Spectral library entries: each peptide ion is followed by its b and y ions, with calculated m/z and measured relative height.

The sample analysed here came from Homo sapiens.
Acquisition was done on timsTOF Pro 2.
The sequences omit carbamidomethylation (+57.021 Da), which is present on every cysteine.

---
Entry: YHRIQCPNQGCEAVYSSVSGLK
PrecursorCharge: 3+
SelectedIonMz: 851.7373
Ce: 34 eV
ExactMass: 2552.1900
masses: [301.130,404.250,457.231,478.232,535.253,570.315,590.351,599.283,627.793,677.383,698.373,707.809,772.330,807.849,840.446,848.404,857.383,858.404,928.419,938.914,939.515,982.431,992.449,1010.552,1069.500,1118.997,1127.041,1139.594,1204.050,1299.625]
heights: [376,257,391,445,400,242,262,435,188,262,559,529,396,999,381,529,737,490,396,500,228,425,460,391,297,292,485,440,341,297]
label: ["b2","y4","b3","b7^2+","b8^2+","b4","y6","b9^2+","b10^2+","y7","b5","b11^2+","b12^2+","b13^2+","y8","y16^2+","b14^2+","b6","y17^2+","b15^2+","y9","b16^2+","y18^2+","y10","b8","b19^2+","y20^2+","y11","b21^2+","y12"]

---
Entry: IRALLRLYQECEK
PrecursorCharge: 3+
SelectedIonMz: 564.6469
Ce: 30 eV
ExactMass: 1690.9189
masses: [362.253,418.795,436.186,454.314,500.327,564.356,565.229,567.398,628.877,693.287,708.893,711.874,773.414,856.351,969.435]
heights: [331,401,313,398,763,320,320,302,475,415,703,299,999,137,158]
label: ["b6^2+","b7^2+","y3","b4","b8^2+","b9^2+","y4","b5","b10^2+","y5","b11^2+","y11^2+","b12^2+","y6","y7"]

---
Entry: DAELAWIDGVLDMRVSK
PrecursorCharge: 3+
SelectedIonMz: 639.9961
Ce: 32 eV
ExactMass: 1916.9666
masses: [316.114,368.195,424.737,429.198,489.314,500.235,502.781,560.295,616.837,620.355,686.314,709.877,735.382,745.395,799.398,801.937,848.466,866.459,947.534,1004.556,1119.583,1232.667,1489.783]
heights: [345,312,294,396,99,291,348,312,606,282,177,228,306,999,138,237,93,648,60,156,654,291,54]
label: ["b3","y6^2+","y7^2+","b4","y4","b5","y9^2+","y10^2+","y11^2+","y5","b6","y12^2+","y6","y13^2+","b7","y14^2+","y7","y15^2+","y8","y9","y10","y11","y13"]

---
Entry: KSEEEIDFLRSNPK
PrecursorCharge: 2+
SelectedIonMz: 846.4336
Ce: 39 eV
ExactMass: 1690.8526
masses: [244.166,445.241,474.219,603.262,714.426,716.346,831.373,861.494,978.441,1089.605,1218.648,1247.627,1448.702]
heights: [909,900,189,873,630,711,999,603,513,576,864,666,576]
label: ["y2","y4","b4","b5","y6","b6","b7","y7","b8","y9","y10","b10","b12"]

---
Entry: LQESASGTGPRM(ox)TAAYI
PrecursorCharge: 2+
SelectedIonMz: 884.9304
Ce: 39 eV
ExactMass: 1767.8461
masses: [295.165,371.193,529.262,616.294,673.315,685.323,774.363,831.384,938.476,995.498,1153.567,1240.599,1398.668]
heights: [630,579,722,974,999,781,798,84,353,327,495,915,453]
label: ["y2","b3","b5","b6","b7","y6","b8","b9","y8","y9","y11","y12","y14"]

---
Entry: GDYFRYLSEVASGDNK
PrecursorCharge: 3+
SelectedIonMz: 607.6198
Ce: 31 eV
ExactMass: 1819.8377
masses: [261.156,336.119,345.674,433.204,501.738,520.236,566.259,591.273,615.793,639.289,651.312,669.836,690.342,694.828,743.370,802.352,819.384,824.902,906.416,915.436,1002.468,1131.510,1182.564,1230.579,1301.616]
heights: [399,91,549,977,370,318,853,999,494,380,487,388,498,443,421,201,249,333,366,88,377,370,128,274,132]
label: ["y2","b3","y7^2+","y4","b8^2+","y5","b9^2+","y6","b10^2+","b5","b11^2+","y12^2+","y7","b12^2+","y13^2+","b6","y8","y14^2+","y9","b7","b8","b9","y11","b10","b11"]

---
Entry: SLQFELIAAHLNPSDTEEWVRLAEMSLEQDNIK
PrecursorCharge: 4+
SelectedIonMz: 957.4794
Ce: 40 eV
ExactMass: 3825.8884
masses: [201.123,260.197,329.182,374.240,476.250,555.801,605.293,717.891,718.377,746.368,761.407,831.461,859.452,869.444,902.498,946.484,980.993,998.487,1045.515,1077.525,1096.039,1110.594,1153.552,1206.567,1223.678,1245.594,1311.172,1359.158,1375.693,1636.833]
heights: [517,535,999,529,740,928,870,394,153,270,640,276,676,664,359,194,323,752,482,623,552,511,552,300,476,905,470,370,353,235]
label: ["b2","y2","b3","y3","b4","b10^2+","b5","b13^2+","b6","y6","b14^2+","b7","y7","b16^2+","b8","y8","y16^2+","b18^2+","y17^2+","y9","y18^2+","b10","y19^2+","y10","b11","y21^2+","b23^2+","y23^2+","b24^2+","b15"]